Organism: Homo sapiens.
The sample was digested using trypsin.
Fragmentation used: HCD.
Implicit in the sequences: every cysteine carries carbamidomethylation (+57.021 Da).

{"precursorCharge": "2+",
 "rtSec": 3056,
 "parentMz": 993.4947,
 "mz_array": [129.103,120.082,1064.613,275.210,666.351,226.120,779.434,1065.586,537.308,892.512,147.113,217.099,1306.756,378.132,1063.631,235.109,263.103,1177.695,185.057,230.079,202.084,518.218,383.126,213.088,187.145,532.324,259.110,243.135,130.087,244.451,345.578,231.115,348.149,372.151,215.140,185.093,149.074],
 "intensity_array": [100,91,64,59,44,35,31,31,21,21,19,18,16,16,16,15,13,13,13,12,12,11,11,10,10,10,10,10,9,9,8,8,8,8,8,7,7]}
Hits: {"FDDNSTELATLIEFN(+0.98)KK": "almost certain"}
Modifications: deamidation on N15; Calculated monoisotopic mass: 1984.9630 Da; Precursor error: +6.0 ppm; Matched intensity: 71%; Bonds covered: 10 of 16; Protein: Phospholipase B1, membrane-associated (PLB1, Q6P1J6); Position in protein: 587-603; Order taken from the database: F1-D2, N4-E7, A9-T10, F14-N15
Peak labels:
129.103: y1-H2O
120.082: Imm-F
1064.613: y9
275.210: y2
666.351: y5
779.434: y6
537.308: y4
892.512: y7
147.113: y1
378.132: b3
235.109: a2
263.103: b2
1177.695: y10
230.079: int DN
202.084: int NS
187.145: int TL-CO
243.135: int EL
130.087: y1-NH3
215.140: int TL